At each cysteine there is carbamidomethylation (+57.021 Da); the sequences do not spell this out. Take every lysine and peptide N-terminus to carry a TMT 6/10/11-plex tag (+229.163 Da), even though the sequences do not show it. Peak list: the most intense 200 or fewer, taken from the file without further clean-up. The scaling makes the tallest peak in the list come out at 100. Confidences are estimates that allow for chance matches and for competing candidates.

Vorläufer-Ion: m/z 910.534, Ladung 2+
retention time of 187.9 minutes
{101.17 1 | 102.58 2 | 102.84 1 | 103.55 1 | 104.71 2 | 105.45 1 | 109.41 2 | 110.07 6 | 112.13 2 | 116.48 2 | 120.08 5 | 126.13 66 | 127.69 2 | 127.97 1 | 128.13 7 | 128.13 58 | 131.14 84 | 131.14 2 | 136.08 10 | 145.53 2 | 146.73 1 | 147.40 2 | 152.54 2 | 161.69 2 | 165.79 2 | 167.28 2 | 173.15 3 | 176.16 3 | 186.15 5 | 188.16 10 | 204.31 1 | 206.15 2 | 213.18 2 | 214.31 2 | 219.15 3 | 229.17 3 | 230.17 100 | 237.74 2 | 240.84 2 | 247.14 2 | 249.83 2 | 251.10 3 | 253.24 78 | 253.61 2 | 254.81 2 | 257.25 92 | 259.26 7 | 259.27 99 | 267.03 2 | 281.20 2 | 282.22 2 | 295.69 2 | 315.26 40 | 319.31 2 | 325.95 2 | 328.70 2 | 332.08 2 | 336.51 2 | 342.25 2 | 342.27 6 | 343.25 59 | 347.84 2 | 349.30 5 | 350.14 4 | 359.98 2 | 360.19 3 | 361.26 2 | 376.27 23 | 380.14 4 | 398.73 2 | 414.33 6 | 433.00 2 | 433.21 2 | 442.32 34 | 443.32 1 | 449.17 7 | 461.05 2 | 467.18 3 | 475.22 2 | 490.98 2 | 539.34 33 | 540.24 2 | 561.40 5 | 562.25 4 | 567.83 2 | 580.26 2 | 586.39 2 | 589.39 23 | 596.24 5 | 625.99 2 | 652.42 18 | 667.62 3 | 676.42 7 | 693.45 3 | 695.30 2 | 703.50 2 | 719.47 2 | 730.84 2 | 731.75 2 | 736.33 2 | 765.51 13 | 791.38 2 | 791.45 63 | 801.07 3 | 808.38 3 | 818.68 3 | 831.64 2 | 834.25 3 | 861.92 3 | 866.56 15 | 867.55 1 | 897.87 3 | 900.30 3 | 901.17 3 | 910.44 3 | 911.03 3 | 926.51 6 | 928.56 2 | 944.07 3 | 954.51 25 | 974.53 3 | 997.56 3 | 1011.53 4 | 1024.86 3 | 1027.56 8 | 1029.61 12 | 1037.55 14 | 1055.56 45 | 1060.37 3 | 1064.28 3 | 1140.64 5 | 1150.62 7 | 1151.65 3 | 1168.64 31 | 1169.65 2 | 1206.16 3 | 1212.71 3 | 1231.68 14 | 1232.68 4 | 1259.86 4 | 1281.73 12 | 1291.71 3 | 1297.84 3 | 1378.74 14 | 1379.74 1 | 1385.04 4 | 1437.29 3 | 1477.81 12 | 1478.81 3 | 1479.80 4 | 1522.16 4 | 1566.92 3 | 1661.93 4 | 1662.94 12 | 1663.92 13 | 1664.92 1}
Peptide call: IVFSDYTLIYK
How sure: confident, 99%
Intensity explained: 61%
Bonds covered: 10 of 10
Protein match: Golgi apparatus protein 1 (MGAL_10B091160, A0A8B6HJY5)
Location: 226-236
Taxon: Mytilus galloprovincialis
Measured neutral mass: 1819.053 Da
Stretches of unproven order: none
Ion assignments: y1 +K 376.27, y2 +Y 539.34, y3 +I 652.42, y4 +L 765.51, y5 +T 866.56, y6 +Y 1029.61, y8 +SD 1231.68, y9 +F 1378.74, y10 +V 1477.81, b1 +I 343.25, b2 +V 442.32, b3 +F 589.39, b4 +S 676.42, b5 +D 791.45, b6 +Y 954.51, b7 +T 1055.56, b8 +L 1168.64, b9 +I 1281.73, b7-H2O 1037.55, a1 315.26, a2 414.33, a3 561.40, a6 926.51, a7 1027.56, a8 1140.64, internal VF-CO 219.15, internal VF 247.14, internal FSD 350.14, internal DYT 380.14, internal SDYT 467.18, F immonium 120.08, Y immonium 136.08, cleaved tag 230.17, tag reporter 126.13, tag reporter 128.13, tag reporter 128.13, tag reporter 131.14, tag reporter 131.14, b2 13C 443.32, b8 13C 1169.65, y8 13C 1232.68, y9 13C 1379.74, y10 13C 1478.81

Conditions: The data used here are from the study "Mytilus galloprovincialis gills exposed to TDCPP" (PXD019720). Taxonomy: Mytilus galloprovincialis. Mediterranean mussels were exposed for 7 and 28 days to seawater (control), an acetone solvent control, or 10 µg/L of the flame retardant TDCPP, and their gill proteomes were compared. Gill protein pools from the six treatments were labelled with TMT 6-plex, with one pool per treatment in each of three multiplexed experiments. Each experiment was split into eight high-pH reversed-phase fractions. Conditions of this sample: run type: fraction series; material: gills; mixed conditions: control, solvent control (acetone) and TDCPP 10 µg/L at 7 and 28 days; extract: high pH reversed-phase peptide fraction; fraction: fraction 7. The sample was digested using trypsin. Measurements were performed with LTQ Orbitrap Elite as the instrument.